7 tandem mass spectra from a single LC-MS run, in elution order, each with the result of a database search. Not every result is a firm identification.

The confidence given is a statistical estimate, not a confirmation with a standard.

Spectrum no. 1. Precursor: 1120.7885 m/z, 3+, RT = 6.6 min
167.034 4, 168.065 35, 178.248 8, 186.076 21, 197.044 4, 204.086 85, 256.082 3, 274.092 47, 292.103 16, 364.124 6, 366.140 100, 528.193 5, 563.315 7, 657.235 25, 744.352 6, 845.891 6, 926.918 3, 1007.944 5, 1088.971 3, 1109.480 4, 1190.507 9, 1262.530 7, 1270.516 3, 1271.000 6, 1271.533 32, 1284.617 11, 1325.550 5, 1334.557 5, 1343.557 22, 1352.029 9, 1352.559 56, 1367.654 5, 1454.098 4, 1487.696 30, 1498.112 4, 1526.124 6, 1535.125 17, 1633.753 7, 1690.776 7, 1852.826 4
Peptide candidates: no peptide assigned

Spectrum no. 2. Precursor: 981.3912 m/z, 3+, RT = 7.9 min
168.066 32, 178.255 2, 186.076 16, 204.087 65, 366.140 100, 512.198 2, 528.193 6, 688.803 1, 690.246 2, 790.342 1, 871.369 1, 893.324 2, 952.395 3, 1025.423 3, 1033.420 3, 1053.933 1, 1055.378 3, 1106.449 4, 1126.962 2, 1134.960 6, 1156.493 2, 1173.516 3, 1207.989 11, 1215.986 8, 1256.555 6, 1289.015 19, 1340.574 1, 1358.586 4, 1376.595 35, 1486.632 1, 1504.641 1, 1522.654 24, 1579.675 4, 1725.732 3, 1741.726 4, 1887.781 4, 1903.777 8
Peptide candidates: no confident match

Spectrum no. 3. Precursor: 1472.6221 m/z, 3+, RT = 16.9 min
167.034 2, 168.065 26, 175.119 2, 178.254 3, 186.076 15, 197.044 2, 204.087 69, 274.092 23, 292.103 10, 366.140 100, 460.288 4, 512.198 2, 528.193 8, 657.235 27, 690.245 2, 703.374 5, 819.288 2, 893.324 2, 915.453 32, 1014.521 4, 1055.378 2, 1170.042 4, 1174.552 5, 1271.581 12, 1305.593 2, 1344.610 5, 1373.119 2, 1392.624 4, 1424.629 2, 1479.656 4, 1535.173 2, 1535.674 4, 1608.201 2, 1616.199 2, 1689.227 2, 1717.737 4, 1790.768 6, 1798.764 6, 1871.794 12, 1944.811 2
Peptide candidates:
1) GLTFQQNASSMC[+57.0215]VPDQDTAIR with an N-glycan of about 2077 Da, composition not settled (confidence 90%)
Peaks accounted for: 366.14 -> HexHexNAc, 204.09 -> HexNAc, 915.45 -> y8, 168.07 -> HexNAc-2H2O, 186.08 -> HexNAc-H2O, 1271.58 -> Y1²⁺, 528.19 -> Hex2HexNAc, 1174.55 -> y10, 1344.61 -> Y1+Fuc²⁺, 703.37 -> y6, 1479.66 -> y13, 1535.67 -> Y4²⁺ iso1, 1014.52 -> y9, 1392.62 -> y12, 460.29 -> y4, 1170.04 -> Y0²⁺, 1305.59 -> y11, 1373.12 -> Y2²⁺, 512.20 -> HexHexNAcFuc, 175.12 -> y1, 1616.20 -> Y5²⁺, 1535.17 -> Y4²⁺, 1424.63 -> b13

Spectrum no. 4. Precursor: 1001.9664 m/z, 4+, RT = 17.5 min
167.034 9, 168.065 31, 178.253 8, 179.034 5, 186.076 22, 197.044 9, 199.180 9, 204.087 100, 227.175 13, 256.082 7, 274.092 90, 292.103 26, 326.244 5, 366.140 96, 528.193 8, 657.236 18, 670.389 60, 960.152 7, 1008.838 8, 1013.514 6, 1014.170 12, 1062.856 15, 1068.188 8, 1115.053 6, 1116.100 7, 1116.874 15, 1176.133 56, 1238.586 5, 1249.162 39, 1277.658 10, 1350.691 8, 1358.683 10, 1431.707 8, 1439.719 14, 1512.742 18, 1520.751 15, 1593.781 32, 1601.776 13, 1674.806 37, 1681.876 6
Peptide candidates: no confident match

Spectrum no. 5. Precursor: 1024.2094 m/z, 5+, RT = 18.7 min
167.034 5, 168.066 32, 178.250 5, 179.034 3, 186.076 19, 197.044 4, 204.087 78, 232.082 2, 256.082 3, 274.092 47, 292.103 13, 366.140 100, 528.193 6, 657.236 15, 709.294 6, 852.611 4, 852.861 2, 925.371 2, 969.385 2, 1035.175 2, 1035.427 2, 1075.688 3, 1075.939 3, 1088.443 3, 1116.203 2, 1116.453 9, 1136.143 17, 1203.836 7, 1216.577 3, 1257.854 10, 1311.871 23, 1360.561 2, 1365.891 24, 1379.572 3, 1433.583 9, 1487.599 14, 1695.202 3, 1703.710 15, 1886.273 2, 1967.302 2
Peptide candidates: no reliable match

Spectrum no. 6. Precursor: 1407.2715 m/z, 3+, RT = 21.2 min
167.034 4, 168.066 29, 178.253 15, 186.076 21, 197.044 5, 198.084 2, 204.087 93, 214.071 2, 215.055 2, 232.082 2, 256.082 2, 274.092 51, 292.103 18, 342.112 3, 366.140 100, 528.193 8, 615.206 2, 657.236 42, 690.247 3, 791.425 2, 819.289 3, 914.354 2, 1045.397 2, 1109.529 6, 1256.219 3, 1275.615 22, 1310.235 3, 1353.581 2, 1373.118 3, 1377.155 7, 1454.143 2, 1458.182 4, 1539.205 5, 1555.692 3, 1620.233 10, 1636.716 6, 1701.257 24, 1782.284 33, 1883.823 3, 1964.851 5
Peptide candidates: unknown

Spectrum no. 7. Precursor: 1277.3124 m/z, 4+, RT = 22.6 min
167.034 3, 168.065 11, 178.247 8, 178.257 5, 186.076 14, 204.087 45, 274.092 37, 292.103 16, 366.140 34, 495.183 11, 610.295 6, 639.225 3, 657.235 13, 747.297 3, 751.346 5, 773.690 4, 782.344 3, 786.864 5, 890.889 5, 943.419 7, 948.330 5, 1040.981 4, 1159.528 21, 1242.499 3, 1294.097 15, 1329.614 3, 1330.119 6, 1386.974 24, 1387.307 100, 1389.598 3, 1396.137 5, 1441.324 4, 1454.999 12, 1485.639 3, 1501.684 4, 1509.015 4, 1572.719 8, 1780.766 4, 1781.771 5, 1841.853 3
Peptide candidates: no reliable match

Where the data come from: Sample organism: Homo sapiens. Experimental condition: material: blood plasma IgG; clinical group: healthy control. The peptides come from proteins digested with trypsin. Run on Orbitrap Fusion Lumos, fragmented with HCD.